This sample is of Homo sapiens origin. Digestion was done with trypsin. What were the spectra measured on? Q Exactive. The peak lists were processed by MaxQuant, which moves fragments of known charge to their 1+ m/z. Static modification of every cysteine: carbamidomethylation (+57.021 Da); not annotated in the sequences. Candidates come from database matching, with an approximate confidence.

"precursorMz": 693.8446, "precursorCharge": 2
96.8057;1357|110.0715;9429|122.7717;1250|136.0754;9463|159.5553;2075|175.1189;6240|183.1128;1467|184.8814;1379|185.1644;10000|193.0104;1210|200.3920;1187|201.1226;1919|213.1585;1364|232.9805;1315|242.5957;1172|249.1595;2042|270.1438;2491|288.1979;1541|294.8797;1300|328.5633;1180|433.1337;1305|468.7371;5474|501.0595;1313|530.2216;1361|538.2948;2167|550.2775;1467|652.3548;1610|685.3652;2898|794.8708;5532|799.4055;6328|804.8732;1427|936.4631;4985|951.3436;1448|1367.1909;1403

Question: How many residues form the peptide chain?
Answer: Length: 11 residues.

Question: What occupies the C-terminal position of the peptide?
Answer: That is arginine (R).

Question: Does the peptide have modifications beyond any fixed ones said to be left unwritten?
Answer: No, there is none to report.

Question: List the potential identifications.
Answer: LSSYHNFYSIR, probability 99%

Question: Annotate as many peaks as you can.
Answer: 110.07: H immonium; 136.08: Y immonium; 175.12: y1; 183.11: b2-H2O; 201.12: b2; 270.14: b3-H2O; 288.20: y2; 468.74: y7(2+); 538.29: y4; 685.37: y5; 799.41: y6; 936.46: y7

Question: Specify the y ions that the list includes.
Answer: y1, y2, y4, y5, y6 and y7.

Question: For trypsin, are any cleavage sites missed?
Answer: No missed cleavages.

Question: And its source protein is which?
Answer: Reelin (RELN, P78509), residues 720 to 730.

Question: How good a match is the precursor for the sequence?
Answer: Calculated m/z: 693.8437; error: +1.3 ppm.